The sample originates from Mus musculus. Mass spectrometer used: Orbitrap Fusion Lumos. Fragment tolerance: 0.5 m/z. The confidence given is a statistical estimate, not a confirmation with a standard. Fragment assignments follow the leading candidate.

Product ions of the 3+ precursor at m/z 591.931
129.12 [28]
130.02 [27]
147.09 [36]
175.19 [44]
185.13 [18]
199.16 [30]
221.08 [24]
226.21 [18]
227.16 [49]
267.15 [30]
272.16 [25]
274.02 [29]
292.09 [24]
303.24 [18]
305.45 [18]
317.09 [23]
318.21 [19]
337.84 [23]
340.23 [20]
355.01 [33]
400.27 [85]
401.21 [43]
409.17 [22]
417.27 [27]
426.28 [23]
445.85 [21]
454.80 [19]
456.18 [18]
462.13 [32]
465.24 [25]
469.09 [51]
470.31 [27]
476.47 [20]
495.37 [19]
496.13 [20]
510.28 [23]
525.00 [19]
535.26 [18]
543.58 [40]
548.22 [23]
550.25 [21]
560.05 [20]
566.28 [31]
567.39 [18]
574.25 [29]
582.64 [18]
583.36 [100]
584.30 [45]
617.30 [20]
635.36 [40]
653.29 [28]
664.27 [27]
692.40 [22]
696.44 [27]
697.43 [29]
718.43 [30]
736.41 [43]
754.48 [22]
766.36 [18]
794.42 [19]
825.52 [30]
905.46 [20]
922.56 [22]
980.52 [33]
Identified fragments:
| m/z | ion |
|---|---|
| 175.19 | y1 |
| 199.16 | b2 |
| 303.24 | y2 |
| 400.27 | y3 |
| 417.27 | b8-H2O^2 |
| 426.28 | b8^2 |
| 462.13 | y7^2 |
| 465.24 | b4 |
| 550.25 | y4-NH3 |
| 566.28 | b5 |
| 583.36 | y5-H3PO4 |
| 584.30 | y5-H3PO4 M+1 |
| 635.36 | b6-H2O |
| 653.29 | b6 |
| 664.27 | y5-NH3 |
| 696.44 | y6-H3PO4 |
| 736.41 | b13^2 |
| 754.48 | b7 |
| 794.42 | y6 |
| 905.46 | y7-H2O |
| 922.56 | y8-H3PO4 |
| 980.52 | b9 |
Hits:
1. TPEHTSTPELNS[Phospho]PQR [0.99]
Modifications: phosphorylation on S12
Monoisotopic mass: 1772.7731 Da
Matched intensity: 42%
Bond coverage: 10 of 14
Organism: Mus musculus
Precursor neutral mass: 1772.771 Da
Stretches of unproven order: T1-P2, E3-H4, L10-S12